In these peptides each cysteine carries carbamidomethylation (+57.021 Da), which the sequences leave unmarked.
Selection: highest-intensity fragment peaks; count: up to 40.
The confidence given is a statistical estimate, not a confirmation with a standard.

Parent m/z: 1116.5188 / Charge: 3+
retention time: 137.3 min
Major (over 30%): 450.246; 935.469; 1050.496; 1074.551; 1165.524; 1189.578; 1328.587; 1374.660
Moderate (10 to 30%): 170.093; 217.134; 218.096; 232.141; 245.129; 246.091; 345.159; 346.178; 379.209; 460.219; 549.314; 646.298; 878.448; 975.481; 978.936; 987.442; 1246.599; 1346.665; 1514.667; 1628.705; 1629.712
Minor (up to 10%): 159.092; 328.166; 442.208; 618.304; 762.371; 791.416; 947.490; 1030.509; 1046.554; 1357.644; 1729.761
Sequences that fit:
* NMVNFRNVVDGQPFTNWYDN[Deamidated]GSNQVAFGR (99%)
Modified residues: deamidation on N20
Calculated monoisotopic mass: 3346.5214 Da
Error: +3.9 ppm
Stretches of unproven order: N1-M2, N4-R6, N7-V8, P13-F14, N23-Q24, G28-R29
Peak identities: {"232.141": "y2", "379.209": "y3", "450.246": "y4", "549.314": "y5", "791.416": "y7", "878.448": "y8", "935.469": "y9", "1050.496": "y10", "1165.524": "y11", "1328.587": "y12", "1514.667": "y13", "1628.705": "y14", "1729.761": "y15", "987.442": "y17^2", "246.091": "b2", "345.159": "b3", "762.371": "b6", "975.481": "b8", "1074.551": "b9", "1189.578": "b10", "1246.599": "b11", "1374.660": "b12", "978.936": "y17-NH3^2", "1357.644": "b12-NH3", "218.096": "a2", "947.490": "a8", "1046.554": "a9", "1346.665": "a12", "217.134": "int PF-CO", "245.129": "int PF", "328.166": "int PFT-H2O", "346.178": "int PFT", "460.219": "int PFTN", "646.298": "int PFTNW", "159.092": "imm W", "1629.712": "y14 M+1"}

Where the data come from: The sample is from Homo sapiens. Conditions of this sample: material: stimulated saliva; extract: LysC and trypsin digest; method: nano-LC C18 reversed phase, Q Exactive HF, top12 DDA HCD. The peptides come from proteins digested with trypsin. Fragment ions were generated by HCD.